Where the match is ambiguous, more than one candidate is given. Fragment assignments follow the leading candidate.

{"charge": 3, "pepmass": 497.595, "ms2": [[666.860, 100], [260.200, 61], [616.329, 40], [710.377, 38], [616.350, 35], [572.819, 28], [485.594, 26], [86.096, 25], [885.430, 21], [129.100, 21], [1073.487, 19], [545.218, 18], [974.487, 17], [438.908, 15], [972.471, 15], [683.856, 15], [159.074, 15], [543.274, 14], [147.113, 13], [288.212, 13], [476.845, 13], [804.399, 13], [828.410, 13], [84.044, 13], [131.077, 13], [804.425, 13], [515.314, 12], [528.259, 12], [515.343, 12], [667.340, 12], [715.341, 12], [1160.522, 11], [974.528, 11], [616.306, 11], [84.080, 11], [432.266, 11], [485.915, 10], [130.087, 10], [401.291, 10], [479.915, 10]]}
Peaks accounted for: y1 at 147.11 | y2 at 260.20 | y7 at 804.40 | y9 at 974.53 | y11++ at 572.82 | y12++ at 616.33 | y13++ at 666.86 | y14++ at 710.38 | b2 at 159.07 | b13++ at 616.31 | y1-NH3 at 130.09 | y5-H2O at 543.27 | immonium E-H2O at 84.04 | immonium K-NH3 at 84.08 | immonium L/I at 86.10
Call: ASTSGLGIKDEGDIK
Estimated probability: 0.99
Mods: none
Elemental formula: C62H107N17O25
Theoretical neutral mass: 1489.7624 Da
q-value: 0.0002
Source protein: Histone-lysine N-methyltransferase SETDB1 (SETDB1, Q15047)
Location: 1024-1038
Species: Homo sapiens
Measured neutral mass: 1489.763 Da
Order taken from the database: G5-L6, G7-I8, K9-D13

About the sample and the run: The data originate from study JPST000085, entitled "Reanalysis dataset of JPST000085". The biological material was derived from Homo sapiens. iPSC (585A1) protein digest analysed without prefractionation on a 2-m monolithic silica C18 capillary column, TripleTOF 5600; searched with ProteinPilot, X!Tandem and Comet against UniProt/Swiss-Prot human, 1% FDR. Recorded for this sample: strain: 585A1 induced pluripotent stem cell line; material: cells. Digestion of the proteins employed trypsin. For these measurements the instrument was TripleTOF 5600.